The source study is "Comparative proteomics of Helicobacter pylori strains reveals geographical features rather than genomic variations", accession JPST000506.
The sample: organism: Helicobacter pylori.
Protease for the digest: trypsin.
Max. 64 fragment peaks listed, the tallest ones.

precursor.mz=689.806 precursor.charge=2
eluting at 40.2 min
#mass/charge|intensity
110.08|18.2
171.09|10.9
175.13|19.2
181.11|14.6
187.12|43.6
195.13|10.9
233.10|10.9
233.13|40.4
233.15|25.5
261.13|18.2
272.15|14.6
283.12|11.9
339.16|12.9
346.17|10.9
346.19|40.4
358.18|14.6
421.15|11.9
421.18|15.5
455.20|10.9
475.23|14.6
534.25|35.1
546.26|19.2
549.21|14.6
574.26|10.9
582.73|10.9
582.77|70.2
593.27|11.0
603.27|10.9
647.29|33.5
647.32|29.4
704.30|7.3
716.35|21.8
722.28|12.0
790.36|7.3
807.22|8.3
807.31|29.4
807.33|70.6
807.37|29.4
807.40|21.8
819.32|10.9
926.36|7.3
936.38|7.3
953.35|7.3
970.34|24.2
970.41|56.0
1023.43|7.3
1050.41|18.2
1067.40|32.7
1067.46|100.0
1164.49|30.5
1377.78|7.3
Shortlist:
#1 DVPPYC[+57.0215]TAEGNR: 99%
PTMs: carbamidomethylation on C6; Elemental formula: C57H87N17O21S; Calculated mass: 1377.5983 Da; Intensity explained: 31%; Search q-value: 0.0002; Source protein: Acyl-[acyl-carrier-protein]--UDP-N-acetylglucosamine O-acyltransferase (lpxA, A0A1A9H3Y3); Location: 176-187; Protein's organism: Helicobacter pylori; Measured neutral mass: 1377.597 Da; Order taken from the database: D1-V2, E9-R12
Identified fragments:
y4: 475.23
y5: 546.26
y6: 647.32
y7: 807.33
y8: 970.41
y9: 1067.46
y10: 1164.49
PPY internal: 358.18
PYC[+57.0215]TAE internal: 722.28